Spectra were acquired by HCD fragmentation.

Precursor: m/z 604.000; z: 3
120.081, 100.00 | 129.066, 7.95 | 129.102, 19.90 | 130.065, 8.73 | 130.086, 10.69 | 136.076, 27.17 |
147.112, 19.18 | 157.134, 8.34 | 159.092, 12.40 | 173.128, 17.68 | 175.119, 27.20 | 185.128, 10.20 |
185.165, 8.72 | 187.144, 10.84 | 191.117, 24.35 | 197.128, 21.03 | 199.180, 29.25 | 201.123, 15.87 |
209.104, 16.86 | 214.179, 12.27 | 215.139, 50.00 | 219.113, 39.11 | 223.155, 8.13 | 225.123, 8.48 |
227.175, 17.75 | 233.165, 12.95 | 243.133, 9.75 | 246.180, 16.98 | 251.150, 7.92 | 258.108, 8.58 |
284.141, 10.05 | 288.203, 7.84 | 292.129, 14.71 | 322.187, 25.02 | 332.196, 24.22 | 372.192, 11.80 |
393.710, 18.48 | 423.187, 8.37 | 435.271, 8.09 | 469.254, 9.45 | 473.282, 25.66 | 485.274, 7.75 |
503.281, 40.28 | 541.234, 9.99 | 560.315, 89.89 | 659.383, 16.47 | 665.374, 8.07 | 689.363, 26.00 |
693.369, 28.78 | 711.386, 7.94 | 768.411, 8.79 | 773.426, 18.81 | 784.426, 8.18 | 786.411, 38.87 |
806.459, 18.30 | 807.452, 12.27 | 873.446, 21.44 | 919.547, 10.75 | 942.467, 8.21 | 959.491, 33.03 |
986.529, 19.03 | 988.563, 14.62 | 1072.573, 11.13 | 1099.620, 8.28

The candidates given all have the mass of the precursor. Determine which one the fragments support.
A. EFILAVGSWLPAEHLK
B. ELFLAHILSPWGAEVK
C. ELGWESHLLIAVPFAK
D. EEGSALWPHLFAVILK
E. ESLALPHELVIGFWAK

It is B, ELFLAHILSPWGAEVK.

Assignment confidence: 99%
Identified fragments: 147.112 -> y1; 246.180 -> y2; 689.363 -> y6; 786.411 -> y7; 393.710 -> y7++; 873.446 -> y8; 986.529 -> y9; 1099.620 -> y10; 784.426 -> y14++; 243.133 -> b2; 503.281 -> b4; 711.386 -> b6; 129.102 -> y1-H2O; 130.086 -> y1-NH3; 768.411 -> y7-H2O; 225.123 -> b2-H2O; 372.192 -> b3-H2O; 485.274 -> b4-H2O; 693.369 -> b6-H2O; 806.459 -> b7-H2O; 919.547 -> b8-H2O; 215.139 -> a2; 129.066 -> internal-GA; 157.134 -> internal-LA-CO; 173.128 -> internal-LS-CO; 185.128 -> internal-LA; 199.180 -> internal-IL-CO; 201.123 -> internal-LS; 209.104 -> internal-AH; 223.155 -> internal-HI-CO; 227.175 -> internal-IL; 251.150 -> internal-HI; 258.108 -> internal-GAE; 284.141 -> internal-PW; 322.187 -> internal-LAH; 332.196 -> internal-FLA; 435.271 -> internal-LAHI; 469.254 -> internal-FLAH; 120.081 -> imm F; 159.092 -> imm W